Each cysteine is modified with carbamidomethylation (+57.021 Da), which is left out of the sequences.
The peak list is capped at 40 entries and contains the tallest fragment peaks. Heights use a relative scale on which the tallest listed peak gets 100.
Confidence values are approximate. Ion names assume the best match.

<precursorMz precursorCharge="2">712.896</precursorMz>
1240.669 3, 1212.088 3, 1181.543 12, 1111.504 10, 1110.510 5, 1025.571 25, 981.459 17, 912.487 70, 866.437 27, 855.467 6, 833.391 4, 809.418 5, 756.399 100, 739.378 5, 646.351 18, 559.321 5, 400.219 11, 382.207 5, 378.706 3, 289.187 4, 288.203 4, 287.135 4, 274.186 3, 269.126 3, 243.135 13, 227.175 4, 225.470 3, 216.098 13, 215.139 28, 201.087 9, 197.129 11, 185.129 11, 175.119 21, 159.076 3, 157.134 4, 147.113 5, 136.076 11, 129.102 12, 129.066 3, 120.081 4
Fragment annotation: y1 +R at 175.119, y6 at 756.399, y6^2 at 378.706, y7 +V at 855.467, y8 +G at 912.487, y9 +I at 1025.571, y11 +SQ at 1240.669, b2 +LA at 185.129, b4 +SQ at 400.219, y6-NH3 at 739.378, b4-H2O at 382.207, a2 at 157.134, internal AS at 159.076, internal VP at 197.129, internal SQ at 216.098, internal ASQ-H2O at 269.126, internal ASQ at 287.135
Top candidate: LASQIGVPVEQQR
P(correct): 0.99
Mods: none
Calculated monoisotopic mass: 1423.7783 Da
Explained intensity: 59%
Precursor neutral mass: 1423.777 Da
Stretches of unproven order: L1-A2, S3-Q4, P8-Q12
Further peaks fit a co-eluting peptide: ELAEDGYSGVEVR (2+), giving b2 at 243.135, y2 at 274.186, y5 at 559.321, y6 at 646.351, y7 at 809.418, y8 at 866.437, y9 at 981.459, y10 at 1110.510, y11 at 1181.543

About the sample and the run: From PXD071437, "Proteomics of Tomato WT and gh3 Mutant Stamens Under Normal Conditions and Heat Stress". Organism of origin: Solanum lycopersicum. Sample conditions: strain: Micro-Tom; material: stamens from 10 mm floral buds. The sample was digested using trypsin. Acquired on Q Exactive.